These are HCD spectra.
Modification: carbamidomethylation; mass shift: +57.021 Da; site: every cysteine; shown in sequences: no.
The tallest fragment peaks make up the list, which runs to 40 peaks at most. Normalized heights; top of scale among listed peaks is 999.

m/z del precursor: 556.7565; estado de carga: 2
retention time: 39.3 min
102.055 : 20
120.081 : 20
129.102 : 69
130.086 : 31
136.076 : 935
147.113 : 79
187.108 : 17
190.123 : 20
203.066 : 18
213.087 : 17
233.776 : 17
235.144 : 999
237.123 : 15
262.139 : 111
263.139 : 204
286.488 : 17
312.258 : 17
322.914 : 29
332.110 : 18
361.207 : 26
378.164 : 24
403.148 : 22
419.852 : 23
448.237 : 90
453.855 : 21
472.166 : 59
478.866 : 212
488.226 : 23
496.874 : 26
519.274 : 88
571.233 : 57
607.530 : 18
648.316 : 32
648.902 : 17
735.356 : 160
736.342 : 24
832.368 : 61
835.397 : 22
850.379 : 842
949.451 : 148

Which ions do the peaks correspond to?
147.113 y1; 262.139 y2; 361.207 y3; 448.237 y4; 519.274 y5; 648.316 y6; 735.356 y7; 850.379 y8; 949.451 y9; 263.139 b2; 378.164 b3; 129.102 y1-H2O; 130.086 y1-NH3; 832.368 y8-H2O; 235.144 a2; 187.108 int SV; 203.066 int DS; 332.110 int DSE; 403.148 int DSEA; 102.055 Imm-E; 136.076 Imm-Y

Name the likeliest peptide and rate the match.
YVDSEASVDK 0.90

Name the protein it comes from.
Delta-1-pyrroline-5-carboxylate synthase (ALDH18A1, P54886), residues 587 to 596.

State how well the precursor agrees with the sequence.
Error in ppm: -4.4 (calculated m/z 556.7589).

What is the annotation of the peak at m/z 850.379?
m/z 850.379 is y8: the last 8 residues (DSEASVDK), charge 1+.

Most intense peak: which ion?
m/z: 235.144 | Ion: a2 | Description: the first 2 residues (YV), charge 1+, minus CO